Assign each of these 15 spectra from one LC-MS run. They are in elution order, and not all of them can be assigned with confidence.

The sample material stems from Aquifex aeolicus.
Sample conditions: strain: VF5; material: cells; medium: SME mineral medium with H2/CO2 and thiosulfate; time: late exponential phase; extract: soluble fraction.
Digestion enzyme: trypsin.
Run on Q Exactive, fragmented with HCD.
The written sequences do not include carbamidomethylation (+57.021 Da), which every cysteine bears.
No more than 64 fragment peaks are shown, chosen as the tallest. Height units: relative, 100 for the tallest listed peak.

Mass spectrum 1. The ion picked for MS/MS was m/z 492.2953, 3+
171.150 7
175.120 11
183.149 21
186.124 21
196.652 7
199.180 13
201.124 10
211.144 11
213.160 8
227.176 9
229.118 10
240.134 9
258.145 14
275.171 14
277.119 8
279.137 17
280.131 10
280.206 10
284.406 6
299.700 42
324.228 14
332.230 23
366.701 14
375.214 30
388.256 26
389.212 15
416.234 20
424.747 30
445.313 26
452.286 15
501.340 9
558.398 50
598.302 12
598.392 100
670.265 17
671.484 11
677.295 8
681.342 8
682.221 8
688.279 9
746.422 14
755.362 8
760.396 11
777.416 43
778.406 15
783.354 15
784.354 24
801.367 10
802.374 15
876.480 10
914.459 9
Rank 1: KYKEEVVPILQK via the M+1 peak [90%]
Formula: C69H116N16O19 | Bond coverage: 5 of 11 | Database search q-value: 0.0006 | Species: Aquifex aeolicus
Fragment annotation:
171.150 7 unknown
175.120 11 unknown
183.149 21 unknown
186.124 21 unknown
196.652 7 unknown
199.180 13 unknown
201.124 10 unknown
211.144 11 unknown
213.160 8 unknown
227.176 9 unknown
229.118 10 unknown
240.134 9 unknown
258.145 14 y2-NH3+
275.171 14 y2+
277.119 8 unknown
279.137 17 unknown
280.131 10 unknown
280.206 10 unknown
284.406 6 unknown
299.700 42 y5++
324.228 14 internal PIL
332.230 23 unknown
366.701 14 unknown
375.214 30 unknown
388.256 26 y3+
389.212 15 b6++
416.234 20 unknown
424.747 30 unknown
445.313 26 unknown
452.286 15 internal PILQ
501.340 9 y4+
558.398 50 unknown
598.302 12 unknown
598.392 100 y5+
670.265 17 unknown
671.484 11 unknown
677.295 8 unknown
681.342 8 unknown
682.221 8 unknown
688.279 9 unknown
746.422 14 unknown
755.362 8 unknown
760.396 11 b6-NH3+
777.416 43 b6+
778.406 15 unknown
783.354 15 unknown
784.354 24 unknown
801.367 10 unknown
802.374 15 unknown
876.480 10 b7+
914.459 9 unknown

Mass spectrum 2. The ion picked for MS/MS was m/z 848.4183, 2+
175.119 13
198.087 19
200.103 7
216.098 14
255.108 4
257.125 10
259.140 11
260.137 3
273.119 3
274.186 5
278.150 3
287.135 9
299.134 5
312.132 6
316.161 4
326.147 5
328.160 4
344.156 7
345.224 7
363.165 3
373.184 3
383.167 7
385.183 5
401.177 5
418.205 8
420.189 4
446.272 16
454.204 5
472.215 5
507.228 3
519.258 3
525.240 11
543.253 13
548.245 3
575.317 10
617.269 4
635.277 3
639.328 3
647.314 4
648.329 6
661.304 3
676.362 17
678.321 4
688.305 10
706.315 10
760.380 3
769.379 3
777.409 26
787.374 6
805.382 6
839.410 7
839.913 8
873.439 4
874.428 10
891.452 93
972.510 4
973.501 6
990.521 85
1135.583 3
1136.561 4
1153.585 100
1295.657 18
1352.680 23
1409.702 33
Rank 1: ASGAGGQYVN[+0.9840]KTDTAVR [75%]; alternatively ASGAGGQ[+0.9840]YVNKTDTAVR [25%]
Too few site-determining ions to place the modification firmly.
Species: Aquifex aeolicus
Fragment annotation for the first candidate:
175.119 13 y1+
198.087 19 b3-H2O+
200.103 7 unknown
216.098 14 b3+
255.108 4 unknown
257.125 10 unknown
259.140 11 a4+
260.137 3 unknown
273.119 3 internal SGAG
274.186 5 y2+
278.150 3 unknown
287.135 9 b4+
299.134 5 unknown
312.132 6 unknown
316.161 4 a5+
326.147 5 b5-H2O+
328.160 4 unknown
344.156 7 b5+
345.224 7 y3+
363.165 3 unknown
373.184 3 a6+
383.167 7 b6-H2O+
385.183 5 unknown
401.177 5 b6+
418.205 8 unknown
420.189 4 unknown
446.272 16 y4+
454.204 5 unknown
472.215 5 unknown
507.228 3 unknown
519.258 3 unknown
525.240 11 unknown
543.253 13 unknown
548.245 3 unknown
575.317 10 unknown
617.269 4 b13-NH3++
635.277 3 unknown
639.328 3 y11-H2O++
647.314 4 unknown
648.329 6 y11++
661.304 3 unknown
676.362 17 unknown
678.321 4 unknown
688.305 10 unknown
706.315 10 unknown
760.380 3 y15-H2O++
769.379 3 y15++
777.409 26 unknown
787.374 6 unknown
805.382 6 unknown
839.410 7 p-H2O++
839.913 8 p-H2O++ 13C
873.439 4 unknown
874.428 10 unknown
891.452 93 unknown
972.510 4 unknown
973.501 6 unknown
990.521 85 unknown
1135.583 3 unknown
1136.561 4 unknown
1153.585 100 unknown
1295.657 18 y11+
1352.680 23 y12+
1409.702 33 y13+

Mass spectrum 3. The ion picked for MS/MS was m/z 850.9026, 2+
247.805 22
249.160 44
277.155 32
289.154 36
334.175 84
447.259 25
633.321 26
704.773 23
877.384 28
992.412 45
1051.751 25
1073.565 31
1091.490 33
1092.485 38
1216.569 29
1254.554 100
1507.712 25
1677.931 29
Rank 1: VAYIYVDEN[+0.9840]DNEKK [85%]; alternatively none of these [15%]
Formula: C75H113N17O28 | Bond coverage: 6 of 13 | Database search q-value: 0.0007 | Species: Aquifex aeolicus
Fragment annotation:
247.805 22 unknown
249.160 44 internal YI-CO
277.155 32 internal YI
289.154 36 unknown
334.175 84 b3+
447.259 25 b4+
633.321 26 y5+
704.773 23 unknown
877.384 28 y7+
992.412 45 y8+
1051.751 25 unknown
1073.565 31 unknown
1091.490 33 y9+
1092.485 38 y9+ 13C
1216.569 29 unknown
1254.554 100 y10+
1507.712 25 unknown
1677.931 29 unknown

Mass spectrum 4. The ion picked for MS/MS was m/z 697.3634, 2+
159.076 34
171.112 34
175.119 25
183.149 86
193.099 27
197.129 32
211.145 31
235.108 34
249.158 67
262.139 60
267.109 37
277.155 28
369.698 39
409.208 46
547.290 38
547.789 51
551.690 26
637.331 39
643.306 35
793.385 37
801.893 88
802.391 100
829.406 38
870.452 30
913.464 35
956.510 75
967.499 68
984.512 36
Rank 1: GLEHSLIYAFDK via the M+1 peak [99%]
Formula: C65H97N15O19 | Bond coverage: 8 of 11 | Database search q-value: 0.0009 | Species: Aquifex aeolicus
Fragment annotation:
159.076 34 unknown
171.112 34 b2+
175.119 25 unknown
183.149 86 unknown
193.099 27 unknown
197.129 32 unknown
211.145 31 unknown
235.108 34 unknown
249.158 67 unknown
262.139 60 y2+
267.109 37 unknown
277.155 28 unknown
369.698 39 y6-H2O++
409.208 46 y3+
547.290 38 y9++
547.789 51 y9++ 13C
551.690 26 unknown
637.331 39 b6+
643.306 35 y5+
793.385 37 unknown
801.893 88 unknown
802.391 100 unknown
829.406 38 unknown
870.452 30 unknown
913.464 35 b8+
956.510 75 y8+
967.499 68 unknown
984.512 36 b9+

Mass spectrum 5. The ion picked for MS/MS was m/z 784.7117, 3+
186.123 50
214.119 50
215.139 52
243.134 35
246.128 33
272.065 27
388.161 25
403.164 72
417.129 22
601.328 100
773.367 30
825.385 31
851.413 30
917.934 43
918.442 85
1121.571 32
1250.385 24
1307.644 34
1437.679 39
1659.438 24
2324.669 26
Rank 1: IECINANVEWNDYKPISER via the M+2 peak [90%]
Formula: C102H156N28O34S | Bond coverage: 7 of 18 | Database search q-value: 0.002 | Species: Aquifex aeolicus
Fragment annotation:
186.123 50 internal NV-CO
214.119 50 internal NV
215.139 52 a2+
243.134 35 b2+
246.128 33 unknown
272.065 27 unknown
388.161 25 unknown
403.164 72 b3+
417.129 22 unknown
601.328 100 y5+
773.367 30 unknown
825.385 31 y13++
851.413 30 unknown
917.934 43 y15++
918.442 85 y15++ 13C
1121.571 32 y9+
1250.385 24 unknown
1307.644 34 y10+
1437.679 39 unknown
1659.438 24 unknown
2324.669 26 unknown

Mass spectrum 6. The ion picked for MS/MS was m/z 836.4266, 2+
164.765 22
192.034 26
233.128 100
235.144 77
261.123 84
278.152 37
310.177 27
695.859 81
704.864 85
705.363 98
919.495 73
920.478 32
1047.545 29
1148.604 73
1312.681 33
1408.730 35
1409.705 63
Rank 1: VYPYTQGTLIQEMK via the M+1 peak [90%]
Formula: C76H119N17O23S | Bond coverage: 5 of 13 | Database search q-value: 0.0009 | Species: Aquifex aeolicus
Fragment annotation:
164.765 22 unknown
192.034 26 unknown
233.128 100 unknown
235.144 77 a2+
261.123 84 y2-NH3+
278.152 37 y2+
310.177 27 unknown
695.859 81 y12-H2O++
704.864 85 y12++
705.363 98 y12++ 13C
919.495 73 y8+
920.478 32 unknown
1047.545 29 y9+
1148.604 73 y10+
1312.681 33 unknown
1408.730 35 y12+
1409.705 63 unknown

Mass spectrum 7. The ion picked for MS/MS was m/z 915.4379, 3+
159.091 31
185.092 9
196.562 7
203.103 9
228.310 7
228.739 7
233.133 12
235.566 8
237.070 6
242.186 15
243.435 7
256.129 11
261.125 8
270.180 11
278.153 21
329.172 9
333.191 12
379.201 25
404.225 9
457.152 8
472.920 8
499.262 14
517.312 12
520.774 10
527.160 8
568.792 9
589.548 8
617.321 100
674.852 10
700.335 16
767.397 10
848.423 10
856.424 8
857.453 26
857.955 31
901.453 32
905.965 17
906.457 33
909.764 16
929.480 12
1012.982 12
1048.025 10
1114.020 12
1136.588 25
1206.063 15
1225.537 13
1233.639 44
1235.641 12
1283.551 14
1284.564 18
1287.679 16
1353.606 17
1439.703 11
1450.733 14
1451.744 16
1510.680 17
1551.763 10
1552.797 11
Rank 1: TTAGDFKFDDANLN[+0.9840]PPHQAADIAWK [45%]; alternatively TTAGDFKFDDANLNPPHQAADIAWK via the M+1 peak [40%]
Deamidation and a 13C precursor both add about 1 Da.
Species: Aquifex aeolicus
Fragment annotation for the first candidate:
159.091 31 immonium W
185.092 9 b2-H2O+
196.562 7 unknown
203.103 9 b2+
228.310 7 unknown
228.739 7 unknown
233.133 12 unknown
235.566 8 unknown
237.070 6 unknown
242.186 15 unknown
243.435 7 unknown
256.129 11 b3-H2O+
261.125 8 unknown
270.180 11 unknown
278.153 21 unknown
329.172 9 unknown
333.191 12 y2+
379.201 25 y7-NH3++
404.225 9 y3+
457.152 8 unknown
472.920 8 unknown
499.262 14 unknown
517.312 12 y4+
520.774 10 unknown
527.160 8 unknown
568.792 9 y10++
589.548 8 unknown
617.321 100 y11++
674.852 10 unknown
700.335 16 unknown
767.397 10 unknown
848.423 10 unknown
856.424 8 unknown
857.453 26 unknown
857.955 31 unknown
901.453 32 unknown
905.965 17 unknown
906.457 33 unknown
909.764 16 p-NH3+++
929.480 12 unknown
1012.982 12 unknown
1048.025 10 unknown
1114.020 12 unknown
1136.588 25 y10+
1206.063 15 unknown
1225.537 13 unknown
1233.639 44 y11+
1235.641 12 unknown
1283.551 14 b12+
1284.564 18 b12+ 13C
1287.679 16 unknown
1353.606 17 unknown
1439.703 11 unknown
1450.733 14 unknown
1451.744 16 unknown
1510.680 17 unknown
1551.763 10 unknown
1552.797 11 unknown

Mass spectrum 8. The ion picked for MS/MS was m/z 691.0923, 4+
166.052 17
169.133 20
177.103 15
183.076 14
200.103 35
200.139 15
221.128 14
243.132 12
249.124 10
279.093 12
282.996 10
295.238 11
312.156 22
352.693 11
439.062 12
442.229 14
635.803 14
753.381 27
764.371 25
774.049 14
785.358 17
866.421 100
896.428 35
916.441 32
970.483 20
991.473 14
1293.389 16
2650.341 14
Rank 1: AQELPVDYIGFGSIYHTSTKENYK via the M+1 peak [90%]
Formula: C126H186N30O40 | Bond coverage: 8 of 23 | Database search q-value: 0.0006 | Species: Aquifex aeolicus
Fragment annotation:
166.052 17 unknown
169.133 20 unknown
177.103 15 unknown
183.076 14 b2-NH3+
200.103 35 b2+
200.139 15 unknown
221.128 14 unknown
243.132 12 internal EL
249.124 10 unknown
279.093 12 unknown
282.996 10 unknown
295.238 11 unknown
312.156 22 internal PVD
352.693 11 unknown
439.062 12 unknown
442.229 14 b4+
635.803 14 y10++
753.381 27 b7+
764.371 25 y13++
774.049 14 unknown
785.358 17 unknown
866.421 100 y15++
896.428 35 unknown
916.441 32 b8+
970.483 20 y8+
991.473 14 unknown
1293.389 16 unknown
2650.341 14 unknown

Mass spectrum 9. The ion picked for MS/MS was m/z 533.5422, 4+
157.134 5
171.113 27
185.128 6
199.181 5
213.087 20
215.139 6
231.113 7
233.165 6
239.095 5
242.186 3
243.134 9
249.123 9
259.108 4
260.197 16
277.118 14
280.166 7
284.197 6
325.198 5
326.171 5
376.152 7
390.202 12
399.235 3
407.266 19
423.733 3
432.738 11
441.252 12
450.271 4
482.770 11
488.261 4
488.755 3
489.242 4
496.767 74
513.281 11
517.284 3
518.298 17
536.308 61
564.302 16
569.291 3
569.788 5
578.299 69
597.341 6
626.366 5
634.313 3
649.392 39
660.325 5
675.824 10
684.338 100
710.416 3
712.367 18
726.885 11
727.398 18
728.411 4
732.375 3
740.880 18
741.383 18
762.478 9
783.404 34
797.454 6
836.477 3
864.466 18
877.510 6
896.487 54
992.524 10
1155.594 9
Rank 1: RLENITHQYPDLIEFLK via the M+2 peak [99%]
Formula: C98H153N25O28 | Bond coverage: 12 of 16 | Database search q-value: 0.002 | Species: Aquifex aeolicus
Fragment annotation:
157.134 5 unknown
171.113 27 unknown
185.128 6 unknown
199.181 5 unknown
213.087 20 internal PD
215.139 6 internal IT
231.113 7 unknown
233.165 6 unknown
239.095 5 unknown
242.186 3 y2-H2O+
243.134 9 internal LE
249.123 9 internal EF-CO
259.108 4 internal EF-H2O
260.197 16 y2+
277.118 14 internal EF
280.166 7 unknown
284.197 6 unknown
325.198 5 y5++
326.171 5 internal PDL
376.152 7 internal YPD
390.202 12 internal IEF
399.235 3 b3+
407.266 19 y3+
423.733 3 b7-H2O++
432.738 11 b7++
441.252 12 unknown
450.271 4 unknown
482.770 11 unknown
488.261 4 unknown
488.755 3 unknown
489.242 4 unknown
496.767 74 b8++
513.281 11 b4+
517.284 3 unknown
518.298 17 y4-H2O+
536.308 61 y4+
564.302 16 unknown
569.291 3 b9-H2O++
569.788 5 b9-NH3++
578.299 69 b9++
597.341 6 unknown
626.366 5 b5+
634.313 3 unknown
649.392 39 y5+
660.325 5 unknown
675.824 10 b11-NH3++
684.338 100 b11++
710.416 3 unknown
712.367 18 unknown
726.885 11 unknown
727.398 18 unknown
728.411 4 unknown
732.375 3 b12-NH3++
740.880 18 b12++
741.383 18 b12++ 13C
762.478 9 y6+
783.404 34 unknown
797.454 6 unknown
836.477 3 a7+
864.466 18 b7+
877.510 6 y7+
896.487 54 unknown
992.524 10 b8+
1155.594 9 b9+

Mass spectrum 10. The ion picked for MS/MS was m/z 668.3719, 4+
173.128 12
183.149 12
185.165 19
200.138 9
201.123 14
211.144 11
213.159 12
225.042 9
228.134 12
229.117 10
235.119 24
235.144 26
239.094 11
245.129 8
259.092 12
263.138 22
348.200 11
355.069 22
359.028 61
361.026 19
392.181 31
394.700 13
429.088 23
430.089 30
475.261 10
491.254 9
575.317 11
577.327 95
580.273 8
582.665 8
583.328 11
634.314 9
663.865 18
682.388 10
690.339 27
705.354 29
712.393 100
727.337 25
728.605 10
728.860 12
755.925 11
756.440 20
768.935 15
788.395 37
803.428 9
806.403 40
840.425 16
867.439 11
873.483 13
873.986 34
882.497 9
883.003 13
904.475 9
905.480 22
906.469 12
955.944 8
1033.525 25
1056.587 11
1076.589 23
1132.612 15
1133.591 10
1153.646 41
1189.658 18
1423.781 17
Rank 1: KGDYLGATVQVIPHITEEIKESIK via the M+2 peak [90%]
Formula: C120H198N30O38 | Bond coverage: 10 of 23 | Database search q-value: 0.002 | Species: Aquifex aeolicus
Fragment annotation:
173.128 12 unknown
183.149 12 unknown
185.165 19 unknown
200.138 9 unknown
201.123 14 unknown
211.144 11 unknown
213.159 12 unknown
225.042 9 unknown
228.134 12 unknown
229.117 10 unknown
235.119 24 unknown
235.144 26 unknown
239.094 11 unknown
245.129 8 unknown
259.092 12 unknown
263.138 22 unknown
348.200 11 internal IPH
355.069 22 unknown
359.028 61 unknown
361.026 19 unknown
392.181 31 internal DYL
394.700 13 b8-H2O++
429.088 23 unknown
430.089 30 unknown
475.261 10 y12+++
491.254 9 unknown
575.317 11 unknown
577.327 95 unknown
580.273 8 unknown
582.665 8 unknown
583.328 11 unknown
634.314 9 b6+
663.865 18 y11++
682.388 10 unknown
690.339 27 unknown
705.354 29 b7+
712.393 100 y12++
727.337 25 unknown
728.605 10 unknown
728.860 12 unknown
755.925 11 unknown
756.440 20 unknown
768.935 15 y13++
788.395 37 b8-H2O+
803.428 9 unknown
806.403 40 b8+
840.425 16 unknown
867.439 11 unknown
873.483 13 y15-H2O++
873.986 34 y15-NH3++
882.497 9 y15++
883.003 13 y15++ 13C
904.475 9 unknown
905.480 22 b9+
906.469 12 unknown
955.944 8 unknown
1033.525 25 b10+
1056.587 11 unknown
1076.589 23 y9+
1132.612 15 b11+
1133.591 10 unknown
1153.646 41 unknown
1189.658 18 y10+
1423.781 17 y12+

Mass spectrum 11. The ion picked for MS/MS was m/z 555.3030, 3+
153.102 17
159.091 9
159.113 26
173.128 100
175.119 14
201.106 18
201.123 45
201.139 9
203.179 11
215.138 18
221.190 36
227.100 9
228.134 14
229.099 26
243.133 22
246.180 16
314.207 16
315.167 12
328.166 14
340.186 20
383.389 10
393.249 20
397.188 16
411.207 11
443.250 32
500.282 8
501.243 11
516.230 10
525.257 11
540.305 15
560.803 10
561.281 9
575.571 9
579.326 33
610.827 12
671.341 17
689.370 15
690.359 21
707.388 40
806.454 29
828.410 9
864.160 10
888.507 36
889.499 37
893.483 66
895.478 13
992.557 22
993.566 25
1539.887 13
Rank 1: TVIEPMVSVQWFVK via the M+1 peak [99%]
Formula: C79H123N17O20S | Bond coverage: 11 of 13 | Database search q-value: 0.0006 | Species: Aquifex aeolicus
Fragment annotation:
153.102 17 unknown
159.091 9 immonium W
159.113 26 unknown
173.128 100 a2+
175.119 14 unknown
201.106 18 internal PM-CO
201.123 45 b2+
201.139 9 unknown
203.179 11 unknown
215.138 18 internal IE-CO
221.190 36 unknown
227.100 9 internal EP
228.134 14 internal VQ
229.099 26 internal PM
243.133 22 internal IE
246.180 16 y2+
314.207 16 b3+
315.167 12 internal SVQ
328.166 14 internal PMV
340.186 20 internal IEP
383.389 10 unknown
393.249 20 y3+
397.188 16 unknown
411.207 11 unknown
443.250 32 b4+
500.282 8 unknown
501.243 11 internal SVQW
516.230 10 unknown
525.257 11 unknown
540.305 15 b5+
560.803 10 unknown
561.281 9 internal VQWF
575.571 9 unknown
579.326 33 y4+
610.827 12 y10++
671.341 17 b6+
689.370 15 unknown
690.359 21 y5-NH3+
707.388 40 y5+
806.454 29 y6+
828.410 9 unknown
864.160 10 unknown
888.507 36 unknown
889.499 37 unknown
893.483 66 y7+
895.478 13 unknown
992.557 22 y8+
993.566 25 y8+ 13C
1539.887 13 unknown

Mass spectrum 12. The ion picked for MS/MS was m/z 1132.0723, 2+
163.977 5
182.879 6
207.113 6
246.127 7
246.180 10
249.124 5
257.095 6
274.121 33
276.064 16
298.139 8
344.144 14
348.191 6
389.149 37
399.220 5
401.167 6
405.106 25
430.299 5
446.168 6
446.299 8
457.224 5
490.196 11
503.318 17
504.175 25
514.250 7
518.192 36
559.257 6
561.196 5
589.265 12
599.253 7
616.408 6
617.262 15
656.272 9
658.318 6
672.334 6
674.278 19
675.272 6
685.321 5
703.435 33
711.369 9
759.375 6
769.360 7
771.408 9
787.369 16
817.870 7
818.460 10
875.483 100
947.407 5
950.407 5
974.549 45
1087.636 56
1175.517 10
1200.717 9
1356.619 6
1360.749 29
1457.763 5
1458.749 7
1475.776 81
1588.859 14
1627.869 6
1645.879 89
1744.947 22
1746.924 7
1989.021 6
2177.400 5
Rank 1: LCDEVGIDCILVGDSLGTVVK via the M+1 peak [99%]
Formula: C96H164N24O34S2 | Bond coverage: 17 of 20 | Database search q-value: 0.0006 | Species: Aquifex aeolicus
Fragment annotation:
163.977 5 unknown
182.879 6 unknown
207.113 6 unknown
246.127 7 a2+
246.180 10 y2+
249.124 5 unknown
257.095 6 unknown
274.121 33 b2+
276.064 16 internal CD
298.139 8 unknown
344.144 14 internal DEV
348.191 6 unknown
389.149 37 b3+
399.220 5 internal EVGI
401.167 6 internal DEVG
405.106 25 internal CDE
430.299 5 unknown
446.168 6 internal GIDC
446.299 8 y4+
457.224 5 unknown
490.196 11 a4+
503.318 17 y5+
504.175 25 internal CDEV
514.250 7 unknown
518.192 36 b4+
559.257 6 unknown
561.196 5 unknown
589.265 12 a5+
599.253 7 b5-H2O+
616.408 6 y6+
617.262 15 b5+
656.272 9 b6-H2O+
658.318 6 unknown
672.334 6 unknown
674.278 19 b6+
675.272 6 unknown
685.321 5 unknown
703.435 33 y7+
711.369 9 unknown
759.375 6 a7+
769.360 7 b7-H2O+
771.408 9 unknown
787.369 16 b7+
817.870 7 unknown
818.460 10 y8+
875.483 100 y9+
947.407 5 unknown
950.407 5 unknown
974.549 45 y10+
1087.636 56 y11+
1175.517 10 b10+
1200.717 9 y12+
1356.619 6 unknown
1360.749 29 y13+
1457.763 5 y14-H2O+
1458.749 7 y14-NH3+
1475.776 81 y14+
1588.859 14 y15+
1627.869 6 y16-H2O+
1645.879 89 y16+
1744.947 22 y17+
1746.924 7 unknown
1989.021 6 y19+
2177.400 5 unknown

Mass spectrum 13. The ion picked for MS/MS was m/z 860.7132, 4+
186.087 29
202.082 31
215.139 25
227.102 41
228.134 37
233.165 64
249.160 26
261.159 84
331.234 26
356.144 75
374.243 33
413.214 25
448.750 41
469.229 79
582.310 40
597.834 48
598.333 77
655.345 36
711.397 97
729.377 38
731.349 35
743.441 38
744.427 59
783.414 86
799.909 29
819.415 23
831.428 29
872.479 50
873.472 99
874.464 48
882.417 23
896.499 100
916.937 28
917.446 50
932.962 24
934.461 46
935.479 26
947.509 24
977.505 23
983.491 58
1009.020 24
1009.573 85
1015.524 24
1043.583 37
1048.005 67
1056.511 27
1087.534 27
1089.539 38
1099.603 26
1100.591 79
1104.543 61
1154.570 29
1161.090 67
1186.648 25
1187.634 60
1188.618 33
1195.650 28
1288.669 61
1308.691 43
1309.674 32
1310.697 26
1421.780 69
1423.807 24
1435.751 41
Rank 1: AREQVAQLINANIPEEIIFTSGGIEANN[+0.9840]LAIK via the M+2 peak [45%]; alternatively AREQVAQLINANIPEEIIFTSGGIEAN[+0.9840]NLAIK via the M+2 peak [40%]
Species: Aquifex aeolicus
Fragment annotation for the first candidate:
186.087 29 internal NA
202.082 31 internal SGG
215.139 25 unknown
227.102 41 internal PE
228.134 37 internal QV
233.165 64 internal IF-CO
249.160 26 unknown
261.159 84 internal IF
331.234 26 y3+
356.144 75 internal PEE
374.243 33 internal IIF
413.214 25 internal INAN
448.750 41 b8++
469.229 79 internal IPEE
582.310 40 internal PEEII
597.834 48 b11++
598.333 77 b11++ 13C
655.345 36 b6+
711.397 97 b13++
729.377 38 internal PEEIIF
731.349 35 unknown
743.441 38 unknown
744.427 59 y7+
783.414 86 b7+
799.909 29 unknown
819.415 23 unknown
831.428 29 unknown
872.479 50 unknown
873.472 99 y8+
874.464 48 unknown
882.417 23 unknown
896.499 100 b8+
916.937 28 unknown
917.446 50 unknown
932.962 24 unknown
934.461 46 unknown
935.479 26 unknown
947.509 24 unknown
977.505 23 unknown
983.491 58 unknown
1009.020 24 y19++
1009.573 85 b9+
1015.524 24 unknown
1043.583 37 y10+
1048.005 67 unknown
1056.511 27 unknown
1087.534 27 unknown
1089.539 38 unknown
1099.603 26 unknown
1100.591 79 y11+
1104.543 61 unknown
1154.570 29 unknown
1161.090 67 b21-NH3++
1186.648 25 unknown
1187.634 60 y12+
1188.618 33 unknown
1195.650 28 unknown
1288.669 61 y13+
1308.691 43 b12+
1309.674 32 unknown
1310.697 26 unknown
1421.780 69 b13+
1423.807 24 unknown
1435.751 41 y14+

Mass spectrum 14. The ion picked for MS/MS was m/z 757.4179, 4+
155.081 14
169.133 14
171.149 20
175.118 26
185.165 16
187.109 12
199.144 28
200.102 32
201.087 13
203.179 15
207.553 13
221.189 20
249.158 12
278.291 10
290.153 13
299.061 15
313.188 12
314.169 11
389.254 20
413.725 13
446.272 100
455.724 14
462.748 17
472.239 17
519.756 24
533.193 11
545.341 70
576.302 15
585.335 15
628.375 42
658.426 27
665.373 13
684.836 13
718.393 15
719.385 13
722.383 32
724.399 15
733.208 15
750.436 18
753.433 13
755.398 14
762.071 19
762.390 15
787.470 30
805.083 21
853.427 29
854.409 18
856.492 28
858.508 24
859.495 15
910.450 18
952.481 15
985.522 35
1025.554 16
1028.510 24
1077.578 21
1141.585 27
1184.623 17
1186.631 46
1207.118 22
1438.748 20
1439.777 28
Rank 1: AAFVIVYREEFLKTEEEIAELVGLTR via the M+1 peak [90%]
Formula: C139H221N33O42 | Bond coverage: 10 of 25 | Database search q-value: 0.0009 | Species: Aquifex aeolicus
Fragment annotation:
155.081 14 unknown
169.133 14 unknown
171.149 20 unknown
175.118 26 y1+
185.165 16 unknown
187.109 12 unknown
199.144 28 unknown
200.102 32 unknown
201.087 13 unknown
203.179 15 unknown
207.553 13 unknown
221.189 20 unknown
249.158 12 unknown
278.291 10 unknown
290.153 13 b3+
299.061 15 unknown
313.188 12 unknown
314.169 11 unknown
389.254 20 y3+
413.725 13 unknown
446.272 100 y4+
455.724 14 unknown
462.748 17 unknown
472.239 17 unknown
519.756 24 unknown
533.193 11 unknown
545.341 70 y5+
576.302 15 unknown
585.335 15 unknown
628.375 42 unknown
658.426 27 y6+
665.373 13 unknown
684.836 13 unknown
718.393 15 unknown
719.385 13 unknown
722.383 32 unknown
724.399 15 unknown
733.208 15 unknown
750.436 18 unknown
753.433 13 unknown
755.398 14 unknown
762.071 19 unknown
762.390 15 unknown
787.470 30 y7+
805.083 21 unknown
853.427 29 unknown
854.409 18 unknown
856.492 28 unknown
858.508 24 y8+
859.495 15 unknown
910.450 18 unknown
952.481 15 unknown
985.522 35 y25+++
1025.554 16 unknown
1028.510 24 unknown
1077.578 21 unknown
1141.585 27 unknown
1184.623 17 b20++
1186.631 46 unknown
1207.118 22 unknown
1438.748 20 b12+
1439.777 28 unknown

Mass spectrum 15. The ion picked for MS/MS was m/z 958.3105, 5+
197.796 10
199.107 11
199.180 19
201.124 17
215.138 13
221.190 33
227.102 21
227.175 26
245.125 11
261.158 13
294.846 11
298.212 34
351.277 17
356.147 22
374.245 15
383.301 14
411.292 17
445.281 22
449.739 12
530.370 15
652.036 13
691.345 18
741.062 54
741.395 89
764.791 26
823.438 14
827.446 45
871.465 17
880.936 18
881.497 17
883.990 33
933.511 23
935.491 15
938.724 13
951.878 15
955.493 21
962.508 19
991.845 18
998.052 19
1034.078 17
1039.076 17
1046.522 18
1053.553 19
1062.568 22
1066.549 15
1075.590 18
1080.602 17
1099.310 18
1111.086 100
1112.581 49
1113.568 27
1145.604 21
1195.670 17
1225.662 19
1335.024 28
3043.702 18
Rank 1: LLAIFPEPLVEQEVSDKEWIDIPEEVLDIYSLWRPTPLHR via the M+2 peak [90%]
Formula: C224H342N52O64 | Bond coverage: 11 of 39 | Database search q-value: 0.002 | Species: Aquifex aeolicus
Fragment annotation:
197.796 10 unknown
199.107 11 unknown
199.180 19 a2+
201.124 17 unknown
215.138 13 unknown
221.190 33 unknown
227.102 21 unknown
227.175 26 b2+
245.125 11 unknown
261.158 13 unknown
294.846 11 unknown
298.212 34 b3+
351.277 17 unknown
356.147 22 internal PEE
374.245 15 unknown
383.301 14 a4+
411.292 17 b4+
445.281 22 internal LAIF
449.739 12 unknown
530.370 15 unknown
652.036 13 unknown
691.345 18 unknown
741.062 54 y18+++
741.395 89 y18+++ 13C
764.791 26 unknown
823.438 14 unknown
827.446 45 y13++
871.465 17 unknown
880.936 18 unknown
881.497 17 b8+
883.990 33 y14++
933.511 23 y15++
935.491 15 unknown
938.724 13 unknown
951.878 15 unknown
955.493 21 unknown
962.508 19 unknown
991.845 18 unknown
998.052 19 y16++
1034.078 17 unknown
1039.076 17 unknown
1046.522 18 unknown
1053.553 19 y17-H2O++
1062.568 22 y17++
1066.549 15 unknown
1075.590 18 unknown
1080.602 17 unknown
1099.310 18 unknown
1111.086 100 y18++
1112.581 49 b19++
1113.568 27 unknown
1145.604 21 unknown
1195.670 17 unknown
1225.662 19 unknown
1335.024 28 unknown
3043.702 18 unknown